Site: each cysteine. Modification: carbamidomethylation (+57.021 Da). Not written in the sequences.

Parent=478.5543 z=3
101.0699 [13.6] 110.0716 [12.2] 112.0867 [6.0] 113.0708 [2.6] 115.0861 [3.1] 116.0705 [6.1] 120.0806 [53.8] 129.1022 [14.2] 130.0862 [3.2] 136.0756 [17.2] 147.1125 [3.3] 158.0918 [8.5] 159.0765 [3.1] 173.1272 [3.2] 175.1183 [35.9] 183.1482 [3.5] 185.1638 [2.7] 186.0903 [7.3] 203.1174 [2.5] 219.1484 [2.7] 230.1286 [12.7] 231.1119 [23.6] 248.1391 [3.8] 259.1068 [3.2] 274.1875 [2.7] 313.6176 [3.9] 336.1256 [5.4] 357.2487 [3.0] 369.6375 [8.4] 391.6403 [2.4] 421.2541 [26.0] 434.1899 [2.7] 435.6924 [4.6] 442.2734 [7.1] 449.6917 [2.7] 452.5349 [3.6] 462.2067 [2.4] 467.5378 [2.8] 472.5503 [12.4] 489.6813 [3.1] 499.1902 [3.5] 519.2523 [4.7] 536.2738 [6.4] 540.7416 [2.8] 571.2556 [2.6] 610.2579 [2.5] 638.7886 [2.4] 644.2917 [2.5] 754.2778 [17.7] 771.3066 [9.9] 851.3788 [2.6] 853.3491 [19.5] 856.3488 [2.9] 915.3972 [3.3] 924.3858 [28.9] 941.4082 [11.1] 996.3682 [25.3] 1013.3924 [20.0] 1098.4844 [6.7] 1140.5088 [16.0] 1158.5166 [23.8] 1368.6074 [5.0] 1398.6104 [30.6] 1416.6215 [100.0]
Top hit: QFSGVGGQVDFVR with a calcium ion in place of two protons (+37.947 Da) (unlocalised) - long shot, 35%
Marked peaks:
101.0699: a1+
112.0867: immonium R-NH3
120.0806: immonium F
158.0918: y1-NH3+
175.1183: y1+
248.1391: a2+
259.1068: b2-NH3+
274.1875: y2+
421.2541: y3+
449.6917: y8-NH3++
472.5503: precursor-H2O+++
519.2523: b5+
644.2917: y12-H2O++
915.3972: y8+
996.3682: b10-NH3+
1013.3924: b10+
1140.5088: y11-H2O+
1158.5166: y11+

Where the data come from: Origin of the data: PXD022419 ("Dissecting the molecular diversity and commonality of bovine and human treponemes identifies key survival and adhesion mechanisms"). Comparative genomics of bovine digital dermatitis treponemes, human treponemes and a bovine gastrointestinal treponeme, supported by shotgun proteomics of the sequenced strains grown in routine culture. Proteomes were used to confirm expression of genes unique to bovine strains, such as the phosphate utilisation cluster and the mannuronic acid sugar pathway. Sample conditions: material: cell pellet. Proteins were proteolysed with trypsin. Run on Q Exactive.